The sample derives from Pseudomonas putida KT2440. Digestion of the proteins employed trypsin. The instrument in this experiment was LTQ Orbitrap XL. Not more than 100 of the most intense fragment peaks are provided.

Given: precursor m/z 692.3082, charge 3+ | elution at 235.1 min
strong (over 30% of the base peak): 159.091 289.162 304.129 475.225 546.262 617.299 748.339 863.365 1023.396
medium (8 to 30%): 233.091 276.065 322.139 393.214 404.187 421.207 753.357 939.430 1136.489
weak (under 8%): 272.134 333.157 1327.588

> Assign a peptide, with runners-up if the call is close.
YSAVFGQWLC(+57.02)DMAAADNR [almost certain, 99%]

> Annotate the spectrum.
{"imm. W": 159.091, "b2-H2O": 233.091, "y2-NH3": 272.134, "int(C(+57.02)D)": 276.065, "y2": 289.162, "b3-H2O": 304.129, "b3": 322.139, "int(FGQ)": 333.157, "a4": 393.214, "y3": 404.187, "b4": 421.207, "y4": 475.225, "y5": 546.262, "y6": 617.299, "y7": 748.339, "b7": 753.357, "y8": 863.365, "b8": 939.430, "y9": 1023.396, "y10": 1136.489}

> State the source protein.
1-deoxy-D-xylulose-5-phosphate synthase (dxs, Q88QG7), residues 328 to 345.

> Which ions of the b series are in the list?
b3, b4, b7 and b8.